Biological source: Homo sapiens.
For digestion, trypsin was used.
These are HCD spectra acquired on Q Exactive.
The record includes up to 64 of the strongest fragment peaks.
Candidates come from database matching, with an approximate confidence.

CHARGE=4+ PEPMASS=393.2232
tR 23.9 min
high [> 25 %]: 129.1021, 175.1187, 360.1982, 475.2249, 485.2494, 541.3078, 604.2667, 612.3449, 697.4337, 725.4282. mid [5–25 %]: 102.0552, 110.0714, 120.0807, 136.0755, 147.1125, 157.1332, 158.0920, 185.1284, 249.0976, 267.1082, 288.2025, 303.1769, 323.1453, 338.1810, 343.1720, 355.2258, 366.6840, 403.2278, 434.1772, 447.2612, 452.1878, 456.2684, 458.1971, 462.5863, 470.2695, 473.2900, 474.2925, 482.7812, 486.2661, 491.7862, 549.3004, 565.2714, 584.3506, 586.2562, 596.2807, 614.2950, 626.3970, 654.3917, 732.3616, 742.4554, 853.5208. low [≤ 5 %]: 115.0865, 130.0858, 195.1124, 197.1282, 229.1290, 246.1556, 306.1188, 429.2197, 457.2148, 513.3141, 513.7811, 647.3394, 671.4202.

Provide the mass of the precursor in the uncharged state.
(m/z − 1.00728) × 4 = 1568.864 Da.

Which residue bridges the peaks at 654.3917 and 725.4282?
The two peaks differ by 71.0365; this matches alanine (A), residue mass 71.0371.

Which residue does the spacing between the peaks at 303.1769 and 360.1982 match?
The step is 57.0213; glycine (G) has residue mass 57.0215 and matches it.

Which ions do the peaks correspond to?
y1 +R 175.1187
y2 +A 246.1556
y3 +G 303.1769
y4 +G 360.1982
y5 +N(deam) 475.2249
y6 +E 604.2667
y7 +K 732.3616
y7^2+ 366.6840
y13^3+ 462.5863
y14^3+ +A 486.2661
b2 +LA 185.1284
b6 654.3917
b7 +A 725.4282
y1-NH3 158.0920
y2-NH3 229.1290
y4-NH3 343.1720
y5-NH3 458.1971
y6-H2O 586.2562
a2 157.1332
a6 626.3970
a7 697.4337
ARLE internal 470.2695
imm. E 102.0552

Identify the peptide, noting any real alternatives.
* LAARLEALKEN(deam)GGAR	99%

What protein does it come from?
Apolipoprotein A-I (APOA1, P02647), residues 198 to 212.

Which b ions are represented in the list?
b2, b6 and b7.

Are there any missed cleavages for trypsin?
Total missed: 2 (after R4 and K9).

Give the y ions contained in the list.
y1, y2, y3, y4, y5, y6, y7, y13 and y14.